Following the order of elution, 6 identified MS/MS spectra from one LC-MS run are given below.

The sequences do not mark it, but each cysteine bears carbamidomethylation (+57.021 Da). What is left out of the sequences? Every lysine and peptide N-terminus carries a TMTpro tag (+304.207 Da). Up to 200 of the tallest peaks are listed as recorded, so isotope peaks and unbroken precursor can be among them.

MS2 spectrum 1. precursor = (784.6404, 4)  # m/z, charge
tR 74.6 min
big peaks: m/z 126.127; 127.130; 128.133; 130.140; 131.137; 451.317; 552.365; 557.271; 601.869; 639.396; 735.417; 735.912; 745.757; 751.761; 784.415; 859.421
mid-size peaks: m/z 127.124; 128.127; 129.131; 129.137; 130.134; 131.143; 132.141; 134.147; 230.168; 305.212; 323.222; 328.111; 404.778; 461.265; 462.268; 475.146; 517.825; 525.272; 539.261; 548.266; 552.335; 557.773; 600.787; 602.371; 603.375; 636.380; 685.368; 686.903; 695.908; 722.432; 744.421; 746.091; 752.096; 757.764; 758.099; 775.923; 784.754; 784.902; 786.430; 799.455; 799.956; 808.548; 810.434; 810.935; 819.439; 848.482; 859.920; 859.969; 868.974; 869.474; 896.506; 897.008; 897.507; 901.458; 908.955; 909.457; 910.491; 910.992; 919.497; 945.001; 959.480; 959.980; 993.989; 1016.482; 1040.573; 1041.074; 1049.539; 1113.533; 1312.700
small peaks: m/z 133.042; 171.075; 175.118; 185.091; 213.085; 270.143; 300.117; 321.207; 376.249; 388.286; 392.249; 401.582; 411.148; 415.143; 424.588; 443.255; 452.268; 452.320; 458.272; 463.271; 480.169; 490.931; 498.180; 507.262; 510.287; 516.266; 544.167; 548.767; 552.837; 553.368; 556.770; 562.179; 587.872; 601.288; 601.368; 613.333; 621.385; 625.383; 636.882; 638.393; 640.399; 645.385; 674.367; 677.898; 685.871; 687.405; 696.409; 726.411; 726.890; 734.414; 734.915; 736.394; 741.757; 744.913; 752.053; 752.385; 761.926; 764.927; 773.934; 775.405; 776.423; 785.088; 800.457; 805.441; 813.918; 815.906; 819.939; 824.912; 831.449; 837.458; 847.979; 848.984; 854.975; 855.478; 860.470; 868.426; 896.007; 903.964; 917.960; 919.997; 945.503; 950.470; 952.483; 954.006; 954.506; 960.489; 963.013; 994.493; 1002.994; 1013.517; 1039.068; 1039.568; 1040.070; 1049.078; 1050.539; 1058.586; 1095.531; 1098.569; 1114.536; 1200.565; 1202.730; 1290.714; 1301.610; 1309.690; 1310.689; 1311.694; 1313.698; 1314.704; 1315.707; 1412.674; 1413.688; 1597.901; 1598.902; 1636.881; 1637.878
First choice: AKPES[Phospho]VSTCSVTSPDDM[Oxidation]STK
P(correct): 0.98
Alternatives: none
Monoisotopic mass: 3134.5334 Da; Explained intensity: 52%; Bonds covered: 14 of 19; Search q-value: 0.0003
Identified fragments: y3 at 639.396, y7^2 at 557.271, reporter at 130.140, y1 at 451.317, reporter at 128.133, reporter at 126.127, y2 at 552.365, b6-H3PO4^2 at 601.869, reporter at 131.137, reporter at 127.130, b10-H2O^2 at 859.421, b10-H3PO4^2 at 819.439, reporter at 134.147, reporter at 129.137, reporter at 132.141, reporter at 129.131, reporter at 130.134, reporter at 127.124, reporter at 128.127, internal PDD at 328.111, b5-H3PO4^2 at 552.335, b2 at 808.548, b2^2 at 404.778, b11-H3PO4^2 at 868.974, y7 at 1113.533, b11-H2O^2 at 908.955, y7-CH4SO at 1049.539, reporter at 131.143, b12-H2O^2 at 959.480, y7^2 M+1 at 557.773, cleaved tag at 305.212, b9-H3PO4^2 at 775.923, b6-H3PO4^2 M+1 at 602.371, y8^2 at 600.787, y7-H2O^2 at 548.266, b8-H3PO4^2 at 695.908, internal PDDM[Oxidation] at 475.146, b11-H2O^2 M+1 at 909.457, y6 at 1016.482, b7-H2O^2 at 685.368, b12-H3PO4^2 at 919.497, b12-H2O^2 M+1 at 959.980, b10-H2O^2 M+1 at 859.920, y7-CH4SO^2 at 525.272, y4 at 786.430, y4-CH4SO at 722.432, y5 at 901.458, b4^2 at 517.825, b11-H3PO4^2 M+1 at 869.474, internal PD at 213.085, b12-H3PO4^2 M+1 at 919.997, b7-H3PO4^2 at 645.385, b5-H3PO4^2 M+1 at 552.837, y5-CH4SO at 837.458, b1 at 376.249, b13-H3PO4^2 at 963.013, b9-H2O^2 at 815.906, b10-H3PO4^2 M+1 at 819.939, y7 M+1 at 1114.536, y3-H2O at 621.385, b9^2 at 824.912, b13-H2O^2 at 1002.994, y1 M+1 at 452.320, internal SPDD at 415.143, y3 M+1 at 640.399, y6-CH4SO at 952.483, internal PDDM[Oxidation]S at 562.179, y7-CH4SO M+1 at 1050.539, b10^2 at 868.426, b11^2 at 917.960, b7-H2O^2 M+1 at 685.871, y8 at 1200.565, y2 M+1 at 553.368, y9 at 1301.610, y7-H2O^2 M+1 at 548.767, b6-H3PO4 at 1202.730, b9-H3PO4^2 M+1 at 776.423, Imm-C(cam) at 133.042, y8^2 M+1 at 601.288, y7-H2O at 1095.531, b8-H3PO4^2 M+1 at 696.409, internal SPD at 300.117, b12-H2O^2 M+2 at 960.489, internal SP at 185.091

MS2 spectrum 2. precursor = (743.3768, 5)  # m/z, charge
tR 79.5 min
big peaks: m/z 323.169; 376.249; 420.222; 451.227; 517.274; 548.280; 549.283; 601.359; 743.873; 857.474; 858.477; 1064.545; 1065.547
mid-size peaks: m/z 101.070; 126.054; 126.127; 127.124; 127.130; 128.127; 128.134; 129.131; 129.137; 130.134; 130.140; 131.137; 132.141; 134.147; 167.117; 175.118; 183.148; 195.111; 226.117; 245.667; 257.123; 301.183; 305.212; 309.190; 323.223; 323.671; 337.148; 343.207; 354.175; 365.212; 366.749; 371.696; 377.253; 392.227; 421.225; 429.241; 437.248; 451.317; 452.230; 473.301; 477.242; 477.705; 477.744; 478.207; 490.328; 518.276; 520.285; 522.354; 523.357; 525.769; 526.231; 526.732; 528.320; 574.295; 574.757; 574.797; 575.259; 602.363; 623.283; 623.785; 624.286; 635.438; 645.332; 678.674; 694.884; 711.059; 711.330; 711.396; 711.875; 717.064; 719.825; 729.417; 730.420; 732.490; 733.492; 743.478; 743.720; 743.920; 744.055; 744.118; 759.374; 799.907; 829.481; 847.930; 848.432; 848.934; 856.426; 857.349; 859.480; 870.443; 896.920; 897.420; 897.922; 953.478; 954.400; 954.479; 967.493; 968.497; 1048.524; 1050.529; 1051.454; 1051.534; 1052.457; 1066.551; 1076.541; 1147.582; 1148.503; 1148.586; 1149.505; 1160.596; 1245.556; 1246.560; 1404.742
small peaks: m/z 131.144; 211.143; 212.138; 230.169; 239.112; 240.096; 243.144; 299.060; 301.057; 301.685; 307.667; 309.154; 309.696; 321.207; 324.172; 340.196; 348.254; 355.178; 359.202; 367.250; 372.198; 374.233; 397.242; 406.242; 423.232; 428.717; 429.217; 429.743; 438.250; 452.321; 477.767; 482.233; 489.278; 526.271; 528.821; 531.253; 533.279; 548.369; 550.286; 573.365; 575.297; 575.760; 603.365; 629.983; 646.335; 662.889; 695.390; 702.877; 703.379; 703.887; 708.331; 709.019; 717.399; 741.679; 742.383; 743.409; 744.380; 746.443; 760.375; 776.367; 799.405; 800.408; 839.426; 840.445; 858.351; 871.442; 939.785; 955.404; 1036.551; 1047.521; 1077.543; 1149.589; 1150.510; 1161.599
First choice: APQQQPPPQQPPPPQPPPQQPPPPPSYS[Phospho]PAR
P(correct): 0.90
Alternatives: APQQQPPPQQPPPPQPPPQQPPPPPS[Phospho]YSPAR, probability 0.10
Monoisotopic mass: 3711.8524 Da; Explained intensity: 61%; Bonds covered: 14 of 30
Identified fragments under the best match: internal PPPQQ at 548.280, b1 at 376.249, b5 at 857.474, b3 at 601.359, internal QPP at 323.169, internal QPPP at 420.222, internal PPPPQ at 517.274, internal PPPQQ M+1 at 549.283, internal QQPP at 451.227, b5 M+1 at 858.477, y11^2 at 623.283, y11-H3PO4 at 1147.582, b3 M+1 at 602.363, b4 at 729.417, reporter at 127.130, internal PQQ at 354.175, y11^2 M+1 at 623.785, y11-H3PO4 M+1 at 1148.586, y9 at 1051.454, y16-H3PO4^2 M+1 at 848.432, y3 at 343.207, reporter at 127.124, y10-H3PO4 at 1050.529, y11 M+1 at 1246.560, reporter at 130.140, reporter at 128.134, reporter at 129.137, y11-H3PO4^2 M+1 at 574.797, y11 at 1245.556, reporter at 131.137, reporter at 129.131, Imm-Q at 101.070, reporter at 130.134, reporter at 134.147, y9^2 at 526.231, y9-H3PO4 at 953.478, y16-H3PO4^2 M+2 at 848.934, y10^2 at 574.757, reporter at 126.127, reporter at 128.127, y11-H3PO4^2 at 574.295, y8-H3PO4 at 856.426, reporter at 132.141, y16^2 M+1 at 897.420, y8 at 954.400, y8^2 at 477.705, y10-H3PO4^2 at 525.769, y10 at 1148.503, y9 M+1 at 1052.457, b1 M+1 at 377.253, y16-H3PO4^2 at 847.930, y9^2 M+1 at 526.732, y9-H3PO4^2 at 477.242, b2 at 473.301, y10-H3PO4 M+1 at 1051.534, y15-H3PO4^2 M+1 at 799.907, cleaved tag at 305.212, y9-H3PO4 M+1 at 954.479, internal QPPP M+1 at 421.225, internal PPPQQP at 645.332, internal PPPPQ M+1 at 518.276, y16^2 M+2 at 897.922, y7 at 857.349, y10 M+1 at 1149.505, y8^2 M+1 at 478.207, y16^2 at 896.920, b4 M+1 at 730.420, y7-H3PO4 at 759.374, internal QQPP M+1 at 452.230, a5 at 829.481, y9-H3PO4^2 M+1 at 477.744, b5 M+2 at 859.480, y1 at 175.118, y11^2 M+2 at 624.286, y10^2 M+1 at 575.259, b10 at 1404.742, a3 at 573.365, y8 M+1 at 955.404, internal QPP M+1 at 324.172, a1 at 348.254, reporter at 131.144, y11-H3PO4 M+2 at 1149.589, y15-H3PO4^2 at 799.405, internal PQQQ at 482.233, y10-H3PO4^2 M+1 at 526.271, internal PPPQQ M+2 at 550.286, b5-NH3 at 840.445, y15-H3PO4^2 M+2 at 800.408, b3 M+2 at 603.365, y7-H3PO4 M+1 at 760.375, internal PPPQQP M+1 at 646.335, internal PQQ M+1 at 355.178, y10 M+2 at 1150.510, y7 M+1 at 858.351, y10^2 M+2 at 575.760, y11-H3PO4^2 M+2 at 575.297, y8-H3PO4^2 at 428.717

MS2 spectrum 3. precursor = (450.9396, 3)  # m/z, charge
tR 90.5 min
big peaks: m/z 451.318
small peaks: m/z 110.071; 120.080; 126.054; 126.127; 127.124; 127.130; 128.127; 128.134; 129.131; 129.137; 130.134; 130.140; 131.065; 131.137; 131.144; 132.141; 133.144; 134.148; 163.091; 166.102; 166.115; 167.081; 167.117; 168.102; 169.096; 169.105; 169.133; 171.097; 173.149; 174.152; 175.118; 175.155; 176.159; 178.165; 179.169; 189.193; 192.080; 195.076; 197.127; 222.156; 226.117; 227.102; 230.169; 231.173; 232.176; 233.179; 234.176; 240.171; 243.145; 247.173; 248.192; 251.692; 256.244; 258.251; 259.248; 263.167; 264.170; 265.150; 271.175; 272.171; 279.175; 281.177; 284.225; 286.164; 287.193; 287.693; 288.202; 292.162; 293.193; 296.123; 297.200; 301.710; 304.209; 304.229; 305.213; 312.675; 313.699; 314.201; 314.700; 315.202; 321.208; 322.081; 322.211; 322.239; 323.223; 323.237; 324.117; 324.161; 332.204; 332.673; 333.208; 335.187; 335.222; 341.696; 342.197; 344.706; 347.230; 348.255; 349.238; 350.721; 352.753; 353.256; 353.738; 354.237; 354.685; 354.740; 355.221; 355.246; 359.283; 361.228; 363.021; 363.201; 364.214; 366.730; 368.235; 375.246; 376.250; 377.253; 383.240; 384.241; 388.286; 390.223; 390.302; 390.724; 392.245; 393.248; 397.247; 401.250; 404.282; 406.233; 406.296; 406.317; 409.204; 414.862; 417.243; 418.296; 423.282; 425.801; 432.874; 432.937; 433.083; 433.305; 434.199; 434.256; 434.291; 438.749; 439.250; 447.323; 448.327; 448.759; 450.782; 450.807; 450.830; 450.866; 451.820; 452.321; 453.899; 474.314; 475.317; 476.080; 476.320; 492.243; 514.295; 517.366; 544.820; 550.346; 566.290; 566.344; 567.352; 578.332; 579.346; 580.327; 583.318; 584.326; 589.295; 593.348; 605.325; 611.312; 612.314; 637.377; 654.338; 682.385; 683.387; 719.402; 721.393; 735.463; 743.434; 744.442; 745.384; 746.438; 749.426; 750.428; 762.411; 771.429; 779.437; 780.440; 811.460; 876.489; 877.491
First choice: AVPPVS[Dehydrated]PELR
P(correct): 0.90
Alternatives: none
Monoisotopic mass: 1349.7992 Da; Explained intensity: 32%; Bonds covered: 9 of 9; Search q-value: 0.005
Identified fragments: reporter at 127.124, reporter at 127.130, reporter at 129.137, reporter at 129.131, b2 at 475.317, reporter at 130.134, reporter at 130.140, y7 at 779.437, b1 at 376.250, reporter at 134.148, reporter at 126.127, reporter at 131.137, reporter at 128.134, reporter at 132.141, reporter at 128.127, cleaved tag at 305.213, reporter at 131.144, y7 M+1 at 780.440, y6 at 682.385, y7^2 at 390.223, a2 at 447.323, b2 M+1 at 476.320, y8^2 at 438.749, y2 at 288.202, a1 at 348.255, y7^2 M+1 at 390.724, y1 at 175.118, y6 M+1 at 683.387, b1 M+1 at 377.253, y8 at 876.489, y8^2 M+1 at 439.250, y7-NH3 at 762.411, internal S[Dehydrated]P at 167.081, y5^2 at 292.162, y5-NH3 at 566.290, y5 at 583.318, y8 M+1 at 877.491, y4 at 514.295, internal S[Dehydrated]PE at 296.123, internal VP at 197.127, y2-NH3 at 271.175, internal PVS[Dehydrated]PEL at 605.325, internal PPVS[Dehydrated]PE at 589.295, reporter at 133.144, y6^2 at 341.696, a2 M+1 at 448.327, internal PE at 227.102, y5 M+1 at 584.326, internal PPVS[Dehydrated] at 363.201, internal S[Dehydrated]PEL at 409.204, internal PVS[Dehydrated]PE at 492.243, y3 at 417.243, internal VPPV at 393.248, y6^2 M+1 at 342.197, internal VS[Dehydrated] at 169.096, internal VP-CO at 169.133

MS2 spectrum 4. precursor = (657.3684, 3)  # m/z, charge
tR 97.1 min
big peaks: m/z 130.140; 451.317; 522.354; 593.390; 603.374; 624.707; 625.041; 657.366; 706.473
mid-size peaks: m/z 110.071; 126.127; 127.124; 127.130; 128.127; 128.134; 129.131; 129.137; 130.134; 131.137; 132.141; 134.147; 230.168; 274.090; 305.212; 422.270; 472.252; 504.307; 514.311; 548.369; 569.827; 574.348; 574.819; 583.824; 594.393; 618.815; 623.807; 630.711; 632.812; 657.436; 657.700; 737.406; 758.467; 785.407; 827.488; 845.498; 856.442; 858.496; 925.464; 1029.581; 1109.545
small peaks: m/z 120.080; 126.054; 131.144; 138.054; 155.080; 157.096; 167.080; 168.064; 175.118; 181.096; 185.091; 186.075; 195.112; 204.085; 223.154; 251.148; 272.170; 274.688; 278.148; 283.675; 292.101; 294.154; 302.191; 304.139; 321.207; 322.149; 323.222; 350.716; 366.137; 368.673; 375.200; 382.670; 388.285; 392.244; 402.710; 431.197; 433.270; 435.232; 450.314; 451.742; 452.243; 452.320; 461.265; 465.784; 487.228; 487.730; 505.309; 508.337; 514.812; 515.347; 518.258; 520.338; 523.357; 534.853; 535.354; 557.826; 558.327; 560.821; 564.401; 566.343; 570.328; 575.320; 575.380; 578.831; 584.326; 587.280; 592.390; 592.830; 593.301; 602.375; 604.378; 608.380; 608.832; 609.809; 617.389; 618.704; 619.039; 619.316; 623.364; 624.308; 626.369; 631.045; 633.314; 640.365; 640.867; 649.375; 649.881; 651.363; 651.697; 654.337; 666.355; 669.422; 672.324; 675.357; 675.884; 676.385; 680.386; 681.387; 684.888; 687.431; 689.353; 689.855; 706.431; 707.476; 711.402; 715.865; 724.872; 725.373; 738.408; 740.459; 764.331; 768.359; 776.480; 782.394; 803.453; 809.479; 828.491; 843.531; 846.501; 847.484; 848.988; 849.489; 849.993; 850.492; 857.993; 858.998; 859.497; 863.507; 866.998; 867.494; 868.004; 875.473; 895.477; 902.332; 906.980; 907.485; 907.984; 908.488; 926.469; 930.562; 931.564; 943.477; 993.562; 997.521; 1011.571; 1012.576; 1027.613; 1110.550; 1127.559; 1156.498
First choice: SS[Phospho]LLASPSHIAAK
P(correct): 0.95
Alternatives: none
Monoisotopic mass: 1969.0895 Da; Explained intensity: 63%; Bonds covered: 12 of 12; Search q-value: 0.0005
Identified fragments: y3 at 593.390, y1 at 451.317, p^3 at 657.366, p-H3PO4^3 at 624.707, reporter at 130.140, y2 at 522.354, p-H3PO4^3 M+1 at 625.041, y4 at 706.473, reporter at 129.131, reporter at 126.127, reporter at 128.127, Imm-H at 110.071, reporter at 134.147, p^3 M+1 at 657.700, reporter at 131.137, reporter at 130.134, reporter at 127.130, reporter at 128.134, b9^2 at 632.812, b6-H2O at 925.464, reporter at 132.141, reporter at 127.124, b9-H3PO4^2 at 583.824, reporter at 129.137, y5^2 at 422.270, y3 M+1 at 594.393, b9-H2O^2 at 623.807, b6-H3PO4 at 845.498, b8-H2O at 1109.545, cleaved tag at 305.212, b4 at 785.407, b3-H3PO4 at 574.348, y7^2 at 514.311, b5 at 856.442, b5-H3PO4 at 758.467, b8-H3PO4 at 1029.581, b9-H3PO4^2 M+1 at 584.326, b9^2 M+1 at 633.314, b2-H3PO4 at 461.265, b10^2 at 689.353, b9-H2O^2 M+1 at 624.308, b10-H3PO4^2 at 640.365, b11^2 at 724.872, y4 M+1 at 707.476, y1 M+1 at 452.320, y8^2 at 557.826, reporter at 131.144, b4-H3PO4 at 687.431, p-H2O^3 M+1 at 651.697, y3-H2O at 575.380, y7 at 1027.613, internal PSH at 322.149, b11-H3PO4^2 at 675.884, y5 at 843.531, b6-H2O M+1 at 926.469, b10^2 M+1 at 689.855, b10-H3PO4^2 M+1 at 640.867, internal HI-CO at 223.154, b1 at 392.244, y2 M+1 at 523.357, b8-H2O M+1 at 1110.550, b6 at 943.477, y6 at 930.562, b8 at 1127.559, internal PSHI at 435.232, p-H2O^3 at 651.363, y7^2 M+1 at 514.812, b11-H3PO4^2 M+1 at 676.385, b6-H3PO4 M+1 at 846.501, b11^2 M+1 at 725.373, internal HI at 251.148, internal SP at 185.091, y8^2 M+1 at 558.327, b3 at 672.324, y11^2 at 706.431, internal PSH-H2O at 304.139, b12-H3PO4^2 at 711.402, internal SP-CO at 157.096, internal SP-H2O at 167.080, b11-H2O^2 at 715.865, y6^2 at 465.784, y6 M+1 at 931.564

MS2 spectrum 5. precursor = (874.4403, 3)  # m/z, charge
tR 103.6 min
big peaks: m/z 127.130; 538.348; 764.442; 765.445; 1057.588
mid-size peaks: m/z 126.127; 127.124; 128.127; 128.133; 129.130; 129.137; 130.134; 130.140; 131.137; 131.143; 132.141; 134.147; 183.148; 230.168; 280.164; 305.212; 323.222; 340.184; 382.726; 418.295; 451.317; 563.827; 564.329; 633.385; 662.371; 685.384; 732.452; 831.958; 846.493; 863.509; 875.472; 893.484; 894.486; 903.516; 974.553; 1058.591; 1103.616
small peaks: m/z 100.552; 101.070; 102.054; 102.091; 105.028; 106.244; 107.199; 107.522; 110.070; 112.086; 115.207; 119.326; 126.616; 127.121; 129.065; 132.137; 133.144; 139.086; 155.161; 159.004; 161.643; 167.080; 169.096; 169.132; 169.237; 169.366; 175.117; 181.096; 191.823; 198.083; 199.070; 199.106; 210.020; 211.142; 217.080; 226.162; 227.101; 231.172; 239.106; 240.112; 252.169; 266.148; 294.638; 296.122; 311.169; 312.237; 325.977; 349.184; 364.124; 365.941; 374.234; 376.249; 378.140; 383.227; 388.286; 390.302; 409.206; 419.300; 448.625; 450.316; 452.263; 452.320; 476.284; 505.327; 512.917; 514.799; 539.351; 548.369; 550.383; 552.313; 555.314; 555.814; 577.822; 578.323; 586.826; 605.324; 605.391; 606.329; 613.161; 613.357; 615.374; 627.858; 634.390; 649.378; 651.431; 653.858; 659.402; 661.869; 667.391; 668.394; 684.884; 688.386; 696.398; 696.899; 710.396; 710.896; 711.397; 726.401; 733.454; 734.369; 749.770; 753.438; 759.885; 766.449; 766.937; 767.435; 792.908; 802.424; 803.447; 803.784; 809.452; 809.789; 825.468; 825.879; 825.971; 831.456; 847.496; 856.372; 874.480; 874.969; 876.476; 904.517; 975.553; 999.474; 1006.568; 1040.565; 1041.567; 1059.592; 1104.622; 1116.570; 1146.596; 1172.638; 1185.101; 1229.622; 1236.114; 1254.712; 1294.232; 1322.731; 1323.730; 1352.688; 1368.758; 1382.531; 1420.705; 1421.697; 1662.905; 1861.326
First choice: LSQVNGAT[Phospho]PVS[Phospho]PIEPESK
P(correct): 0.99
Alternatives: none
Monoisotopic mass: 2620.3048 Da; Explained intensity: 69%; Bonds covered: 14 of 17; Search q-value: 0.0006
Identified fragments: y4 at 764.442, b8-H3PO4 at 1057.588, y4 M+1 at 765.445, y2 at 538.348, reporter at 127.130, reporter at 134.147, y1 at 451.317, reporter at 127.124, reporter at 129.130, b8-H3PO4 M+1 at 1058.591, reporter at 130.140, reporter at 128.133, reporter at 129.137, reporter at 126.127, reporter at 128.127, reporter at 131.137, reporter at 130.134, reporter at 132.141, y5 at 893.484, b4 at 732.452, b3 at 633.385, b7 at 974.553, b5 at 846.493, y4^2 at 382.726, b1 at 418.295, y7 at 1103.616, b6 at 903.516, internal PI-CO at 183.148, internal PIE at 340.184, cleaved tag at 305.212, y5 M+1 at 894.486, reporter at 131.143, y10-H3PO4^2 M+1 at 685.384, b4 M+1 at 733.454, internal PI at 211.142, y4 M+2 at 766.449, b7 M+1 at 975.553, y8-H3PO4 at 1172.638, y10-H3PO4^2 at 684.884, y3 at 667.391, b3 M+1 at 634.390, internal EP-CO at 199.106, b2 at 505.327, y2 M+1 at 539.351, y8-H3PO4^2 at 586.826, a3 at 605.391, y7 M+1 at 1104.622, a1 at 390.302, y1 M+1 at 452.320, y6 at 1006.568, b5 M+1 at 847.496, internal PVS[Phospho] at 364.124, b6 M+1 at 904.517, internal T[Phospho]PV at 378.140, internal EP at 227.101, y7^2 at 552.313, b8-H3PO4 M+2 at 1059.592, y4^2 M+1 at 383.227, y10-H3PO4 at 1368.758, b11-H3PO4 at 1420.705, y3-H2O at 649.378, b1 M+1 at 419.300, b3-H2O at 615.374, b11-H3PO4 M+1 at 1421.697, y1^2 at 226.162, y3 M+1 at 668.394, Imm-Q at 101.070, reporter at 132.137, Imm-E at 102.054, internal ES-H2O at 199.070, reporter at 133.144, internal ES at 217.080, internal GA at 129.065, reporter at 127.121

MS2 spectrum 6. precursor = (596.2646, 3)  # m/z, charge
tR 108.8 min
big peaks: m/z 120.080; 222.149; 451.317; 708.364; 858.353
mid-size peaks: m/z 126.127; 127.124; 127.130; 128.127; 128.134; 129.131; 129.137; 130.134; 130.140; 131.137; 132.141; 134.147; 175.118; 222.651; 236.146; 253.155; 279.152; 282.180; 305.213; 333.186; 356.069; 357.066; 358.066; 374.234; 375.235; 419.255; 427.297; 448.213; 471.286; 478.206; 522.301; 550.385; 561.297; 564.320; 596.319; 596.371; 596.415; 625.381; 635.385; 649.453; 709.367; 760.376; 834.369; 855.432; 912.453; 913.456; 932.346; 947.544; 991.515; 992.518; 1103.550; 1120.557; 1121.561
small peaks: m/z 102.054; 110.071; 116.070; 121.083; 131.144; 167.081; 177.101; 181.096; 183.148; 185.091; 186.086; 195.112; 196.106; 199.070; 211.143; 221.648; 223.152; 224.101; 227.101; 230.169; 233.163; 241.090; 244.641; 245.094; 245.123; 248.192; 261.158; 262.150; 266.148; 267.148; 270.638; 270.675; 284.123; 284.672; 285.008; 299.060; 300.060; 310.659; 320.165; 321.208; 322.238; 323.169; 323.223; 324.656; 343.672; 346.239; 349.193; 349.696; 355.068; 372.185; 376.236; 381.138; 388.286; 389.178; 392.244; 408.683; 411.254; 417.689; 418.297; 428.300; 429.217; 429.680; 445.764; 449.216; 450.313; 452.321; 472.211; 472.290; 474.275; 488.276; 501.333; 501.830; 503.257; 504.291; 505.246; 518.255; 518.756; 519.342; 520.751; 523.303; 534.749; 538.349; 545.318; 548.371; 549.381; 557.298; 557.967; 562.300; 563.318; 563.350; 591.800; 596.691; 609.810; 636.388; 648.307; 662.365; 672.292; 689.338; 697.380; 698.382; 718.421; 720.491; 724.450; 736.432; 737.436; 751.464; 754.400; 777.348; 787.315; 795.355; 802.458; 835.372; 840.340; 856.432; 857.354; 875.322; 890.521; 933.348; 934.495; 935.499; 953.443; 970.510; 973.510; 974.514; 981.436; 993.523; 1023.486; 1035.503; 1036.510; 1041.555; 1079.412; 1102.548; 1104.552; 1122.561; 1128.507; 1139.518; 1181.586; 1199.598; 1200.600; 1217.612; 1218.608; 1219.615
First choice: NS[Phospho]CEGFFLDASR
P(correct): 0.99
Alternatives: none
Monoisotopic mass: 1785.7718 Da; Explained intensity: 32%; Bonds covered: 9 of 11; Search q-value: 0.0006
Identified fragments: Imm-F at 120.080, y6 at 708.364, y5 at 561.297, y4 at 448.213, reporter at 127.124, b5-H3PO4 at 834.369, y8 at 912.453, reporter at 129.131, y3 at 333.186, reporter at 129.137, reporter at 127.130, reporter at 131.137, reporter at 130.140, reporter at 134.147, cleaved tag at 305.213, y7 at 855.432, reporter at 132.141, reporter at 126.127, y6 M+1 at 709.367, y8 M+1 at 913.456, y1 at 175.118, reporter at 130.134, b5 at 932.346, b1 at 419.255, reporter at 128.127, reporter at 128.134, b3-H3PO4 at 648.307, b6-H3PO4 at 981.436, b4-H3PO4 at 777.348, Imm-E at 102.054, y2 at 262.150, b2-H3PO4 at 488.276, reporter at 131.144, y5 M+1 at 562.300, b6 at 1079.412, b4 at 875.322, b5-H3PO4 M+1 at 835.372, Imm-F M+1 at 121.083, y7 M+1 at 856.432, y2-NH3 at 245.123, y9-H2O at 1023.486, y4 M+1 at 449.216, b5 M+1 at 933.348, b7-H3PO4 at 1128.507

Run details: Experimental condition: fraction: 6. Proteins were subjected to digestion with trypsin. Fragmented using HCD.